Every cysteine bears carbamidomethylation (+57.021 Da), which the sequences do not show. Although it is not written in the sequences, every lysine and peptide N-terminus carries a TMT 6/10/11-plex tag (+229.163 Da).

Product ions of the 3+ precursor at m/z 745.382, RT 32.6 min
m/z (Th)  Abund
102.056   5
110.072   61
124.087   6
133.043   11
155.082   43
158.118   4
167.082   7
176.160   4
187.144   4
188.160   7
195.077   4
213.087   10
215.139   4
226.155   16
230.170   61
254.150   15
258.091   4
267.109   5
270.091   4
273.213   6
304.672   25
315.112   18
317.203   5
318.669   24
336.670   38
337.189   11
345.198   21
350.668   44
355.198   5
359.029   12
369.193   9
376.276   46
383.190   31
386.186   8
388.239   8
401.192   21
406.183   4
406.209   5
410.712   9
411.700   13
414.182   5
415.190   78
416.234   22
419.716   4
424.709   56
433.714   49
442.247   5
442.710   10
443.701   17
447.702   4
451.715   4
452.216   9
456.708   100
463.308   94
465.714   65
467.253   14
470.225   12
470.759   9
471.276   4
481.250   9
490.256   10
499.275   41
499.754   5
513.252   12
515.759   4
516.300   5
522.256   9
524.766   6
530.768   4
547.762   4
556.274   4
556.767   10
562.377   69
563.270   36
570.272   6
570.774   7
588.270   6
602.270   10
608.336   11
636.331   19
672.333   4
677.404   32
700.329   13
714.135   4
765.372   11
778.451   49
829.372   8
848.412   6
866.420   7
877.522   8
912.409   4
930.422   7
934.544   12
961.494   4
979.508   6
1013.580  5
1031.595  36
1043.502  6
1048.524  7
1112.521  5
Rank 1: DAM(ox)HETLCPGVTDVSK
Chance of being right: 0.99
Modified residues: oxidation on M3 | Elemental formula: C88[13C]8H158N22[15N]2O32S2 | Monoisotopic mass: 2233.1124 Da | Intensity explained: 67% | Backbone bonds with an ion: 15 of 15 | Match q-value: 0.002 | Protein match: Collagen alpha-3(VI) chain (Col6a3, E9PWQ3) | Residues: 1815-1830 | Taxon: Mus musculus | Neutral mass: 2233.124 Da | Peptide ends: one end was not made by the enzyme | Stretches of unproven order: none
Matched peaks:
* 102.06 = immonium E
* 110.07 = immonium H
* 133.04 = immonium C(cam)
* 155.08 = internal-PG
* 187.14 = internal-TL-CO
* 215.14 = internal-TL
* 230.17 = whole tag
* 254.15 = internal-PGV
* 258.09 = internal-CP
* 267.11 = internal-HE
* 315.11 = internal-CPG
* 317.20 = a1
* 345.20 = b1
* 350.67 = b4 2+
* 355.20 = internal-PGVT
* 376.28 = y1
* 388.24 = a2
* 406.18 = b5-H2O 2+
* 414.18 = internal-CPGV
* 415.19 = b5 2+
* 416.23 = b2
* 456.71 = b6-H2O 2+
* 463.31 = y2
* 465.71 = b6 2+
* 470.23 = internal-PGVTD
* 499.28 = b3-CH4SO
* 513.25 = b7-H2O 2+
* 516.30 = y8 2+
* 522.26 = b7 2+
* 562.38 = y3
* 563.27 = b3
* 602.27 = b8 2+
* 636.33 = b4-CH4SO
* 672.33 = a4
* 677.40 = y4
* 700.33 = b4
* 765.37 = b5-CH4SO
* 778.45 = y5
* 829.37 = b5
* 866.42 = b6-CH4SO
* 877.52 = y6
* 912.41 = b6-H2O
* 930.42 = b6
* 934.54 = y7
* 979.51 = b7-CH4SO
* 1013.58 = y8-H2O
* 1031.60 = y8
* 1043.50 = b7

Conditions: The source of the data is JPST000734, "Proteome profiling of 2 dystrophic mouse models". The biological source of the sample is Mus musculus. Recorded for this sample: strain: C57BL/6 background; material: tibialis anterior muscle; health: mixed: healthy and Duchenne muscular dystrophy models; time: 80 weeks of age; multiplexed genotypes: wild type, mdx, mdx52 (3 mice each); fraction: IEF fraction 43. The proteins had been digested by trypsin. Fragmentation by HCD; spectra measured on Q Exactive.